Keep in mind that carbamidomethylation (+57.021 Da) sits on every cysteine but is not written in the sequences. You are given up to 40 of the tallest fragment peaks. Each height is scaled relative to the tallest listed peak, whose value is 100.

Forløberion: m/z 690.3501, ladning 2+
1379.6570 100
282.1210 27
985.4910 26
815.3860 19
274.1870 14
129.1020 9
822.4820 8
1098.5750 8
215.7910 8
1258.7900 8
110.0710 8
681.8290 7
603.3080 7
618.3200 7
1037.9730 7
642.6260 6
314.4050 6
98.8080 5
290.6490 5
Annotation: 603.31 -> y(5), 815.39 -> y(7) +PD, 985.49 -> y(9) +GL, 1098.58 -> y(10) +L, 618.32 -> y(11)^2+ +H, 129.10 -> y(1)-H2O, 681.83 -> p-NH3^2+, 110.07 -> imm(H)
Peptide: SGHLGLPDEGNRK [probable, 90%]
Mods: none; Chemical formula: C57H94N20O20; Error: -7.0 ppm; Explained intensity: 32%; Bonds covered: 5 of 12; Observed mass: 1378.686 Da; Residues whose order the peaks leave open: S1-G2, G5-L6, P7-D8, E9-K13

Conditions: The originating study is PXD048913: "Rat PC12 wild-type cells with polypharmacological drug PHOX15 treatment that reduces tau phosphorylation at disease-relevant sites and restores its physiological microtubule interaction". Material from Rattus norvegicus was analysed. The digestion used trypsin. These spectra were measured on Q Exactive.